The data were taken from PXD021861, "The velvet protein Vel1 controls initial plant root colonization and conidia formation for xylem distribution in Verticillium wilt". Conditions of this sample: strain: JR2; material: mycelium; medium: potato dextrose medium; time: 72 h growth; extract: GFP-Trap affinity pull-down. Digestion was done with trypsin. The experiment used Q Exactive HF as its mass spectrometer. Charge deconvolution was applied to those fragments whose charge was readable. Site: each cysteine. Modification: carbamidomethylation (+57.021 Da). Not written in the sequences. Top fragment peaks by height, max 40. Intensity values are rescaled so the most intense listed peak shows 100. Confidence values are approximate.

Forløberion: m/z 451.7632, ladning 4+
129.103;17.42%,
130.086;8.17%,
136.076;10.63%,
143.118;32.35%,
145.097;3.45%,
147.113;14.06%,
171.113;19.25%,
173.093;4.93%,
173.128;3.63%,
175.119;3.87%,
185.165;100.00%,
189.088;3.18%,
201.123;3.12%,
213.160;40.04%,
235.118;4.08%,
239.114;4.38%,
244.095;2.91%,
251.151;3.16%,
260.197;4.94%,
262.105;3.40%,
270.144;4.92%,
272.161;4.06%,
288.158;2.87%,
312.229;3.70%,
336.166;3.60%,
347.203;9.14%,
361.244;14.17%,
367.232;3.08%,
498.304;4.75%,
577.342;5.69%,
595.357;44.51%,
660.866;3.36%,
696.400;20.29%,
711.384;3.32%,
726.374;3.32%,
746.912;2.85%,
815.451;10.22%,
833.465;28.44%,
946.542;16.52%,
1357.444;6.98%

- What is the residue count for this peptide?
  17 residues in total.

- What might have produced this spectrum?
  VIVATSSSLLHTPHTLK - confident

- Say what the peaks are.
  y1-H2O: 129.103
y1-NH3: 130.086
int. VA-CO: 143.118
int. AT-CO: 145.097
y1: 147.113
int. VA: 171.113
int. AT: 173.093
int. SL-CO: 173.128
a2: 185.165
int. TS: 189.088
int. SL: 201.123
b2: 213.160
int. PH: 235.118
int. HT: 239.114
int. SSS-H2O: 244.095
int. LH: 251.151
y2: 260.197
int. SSS: 262.105
int. SSL-H2O: 270.144
int. VAT: 272.161
int. SSL: 288.158
b3: 312.229
int. HTP: 336.166
y3: 361.244
y4: 498.304
y5-H2O: 577.342
y5: 595.357
y12^2: 660.866
y6: 696.400
y13^2: 711.384
y14^2: 746.912
y7-H2O: 815.451
y7: 833.465
y8: 946.542